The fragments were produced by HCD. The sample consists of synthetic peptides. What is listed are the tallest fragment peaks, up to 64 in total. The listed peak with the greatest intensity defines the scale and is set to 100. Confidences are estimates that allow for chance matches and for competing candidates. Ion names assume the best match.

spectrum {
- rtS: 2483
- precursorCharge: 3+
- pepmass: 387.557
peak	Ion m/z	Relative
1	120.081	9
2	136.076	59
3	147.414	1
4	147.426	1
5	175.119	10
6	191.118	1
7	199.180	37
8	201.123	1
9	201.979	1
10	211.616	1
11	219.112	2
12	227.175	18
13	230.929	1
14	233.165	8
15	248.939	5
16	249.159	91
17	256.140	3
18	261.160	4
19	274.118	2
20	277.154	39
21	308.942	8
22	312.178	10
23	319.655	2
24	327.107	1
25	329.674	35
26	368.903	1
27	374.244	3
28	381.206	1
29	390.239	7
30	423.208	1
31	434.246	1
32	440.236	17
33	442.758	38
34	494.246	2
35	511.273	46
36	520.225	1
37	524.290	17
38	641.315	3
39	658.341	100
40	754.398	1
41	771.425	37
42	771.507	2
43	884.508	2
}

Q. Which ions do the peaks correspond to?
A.
immonium F 120.081
immonium Y 136.076
y1 175.119
internal-FA-CO 191.118
internal-LL-CO 199.180
internal-FA 219.112
internal-LL 227.175
internal-LF-CO 233.165
a2 249.159
y4^2+ 256.140
internal-LF 261.160
b2 277.154
y2 312.178
y5^2+ 329.674
internal-LLF 374.244
b3 390.239
y3-NH3 423.208
y7-NH3^2+ 434.246
y3 440.236
y7^2+ 442.758
y4-NH3 494.246
y4 511.273
y8^2+ 524.290
y5-NH3 641.315
y5 658.341
y6-NH3 754.398
y6 771.425
y7 884.508

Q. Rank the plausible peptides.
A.
1. LYLLFAQHR, 99%

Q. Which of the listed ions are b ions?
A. b2 and b3.

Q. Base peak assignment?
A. m/z 658.341 = y5; the last 5 residues (FAQHR), charge 1+.

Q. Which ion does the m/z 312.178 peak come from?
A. m/z 312.178 corresponds to y2, i.e. the last 2 residues (HR), charge 1+.